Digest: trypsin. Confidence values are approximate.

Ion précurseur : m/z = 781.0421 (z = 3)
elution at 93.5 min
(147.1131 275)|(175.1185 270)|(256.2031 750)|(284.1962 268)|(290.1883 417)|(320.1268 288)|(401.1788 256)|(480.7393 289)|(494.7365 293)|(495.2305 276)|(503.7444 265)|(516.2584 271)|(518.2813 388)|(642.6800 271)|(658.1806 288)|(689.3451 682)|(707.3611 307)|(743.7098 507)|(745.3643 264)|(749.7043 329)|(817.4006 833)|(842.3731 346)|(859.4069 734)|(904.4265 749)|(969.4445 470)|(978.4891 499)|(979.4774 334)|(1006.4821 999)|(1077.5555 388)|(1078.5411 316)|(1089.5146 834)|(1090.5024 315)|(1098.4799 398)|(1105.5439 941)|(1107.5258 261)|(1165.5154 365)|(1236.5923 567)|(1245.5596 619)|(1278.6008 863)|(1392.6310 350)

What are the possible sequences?
QTFRPDNFVFGQSGAGNNWAK (0.99)

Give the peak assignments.
147.1131 is y1, 494.7365 is b8-H2O++, 495.2305 is b8-NH3++, 503.7444 is b8++, 516.2584 is b4-NH3, 518.2813 is y4, 689.3451 is y6, 745.3643 is b6, 817.4006 is y8, 842.3731 is b7-NH3, 859.4069 is b7, 904.4265 is y9, 969.4445 is b18++, 978.4891 is a8, 1006.4821 is b8, 1077.5555 is a9, 1089.5146 is y11, 1105.5439 is b9, 1236.5923 is y12

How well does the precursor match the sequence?
A theoretical m/z of 781.0418 puts the error at +0.4 ppm.